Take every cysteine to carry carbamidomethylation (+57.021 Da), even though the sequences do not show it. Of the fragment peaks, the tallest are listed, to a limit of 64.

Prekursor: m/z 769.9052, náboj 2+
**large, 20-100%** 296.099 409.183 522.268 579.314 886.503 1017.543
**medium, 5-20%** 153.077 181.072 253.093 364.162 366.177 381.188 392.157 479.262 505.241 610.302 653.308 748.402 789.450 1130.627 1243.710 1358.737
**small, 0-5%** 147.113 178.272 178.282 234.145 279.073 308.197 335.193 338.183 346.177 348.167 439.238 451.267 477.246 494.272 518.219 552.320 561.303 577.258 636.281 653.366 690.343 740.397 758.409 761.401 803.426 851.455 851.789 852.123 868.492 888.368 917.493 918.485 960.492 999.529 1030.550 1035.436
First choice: [Carbamyl]-HDIIMPPLPFTSK
Conf.: 90%
Modified residues: carbamylation on the N-terminus
Chemical formula: C71H111N17O19S
From protein: HAUS augmin-like complex subunit 2 (HAUS2, Q9NVX0)
Location: 214-226
Precursor neutral mass: 1537.796 Da
Order not fixed by the main ion series: P7-L8, P9-F10
Matched peaks: 147.113 -> y1; 153.077 -> a1; 181.072 -> b1; 234.145 -> y2; 296.099 -> b2; 308.197 -> internal PPL; 335.193 -> y3; 346.177 -> internal PFT; 381.188 -> a3; 409.183 -> b3; 439.238 -> internal IMPP; 494.272 -> a4; 522.268 -> b4; 552.320 -> internal PPLPF; 561.303 -> y5-H2O; 579.314 -> y5; 653.308 -> b5; 653.366 -> internal PPLPFT; 789.450 -> y7; 868.492 -> y8-H2O; 886.503 -> y8; 960.492 -> b8; 999.529 -> y9-H2O; 1017.543 -> y9; 1130.627 -> y10; 1243.710 -> y11; 1358.737 -> y12

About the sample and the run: The study's record names Homo sapiens and Mus musculus. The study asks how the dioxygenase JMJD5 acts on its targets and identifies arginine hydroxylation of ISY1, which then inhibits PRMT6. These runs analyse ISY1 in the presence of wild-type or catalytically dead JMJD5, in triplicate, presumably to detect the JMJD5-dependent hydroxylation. Sample details: genotype: JMJD5 catalytically dead mutant. The peptides result from digestion with trypsin. Instrument: Orbitrap Fusion Lumos (fragmentation by HCD).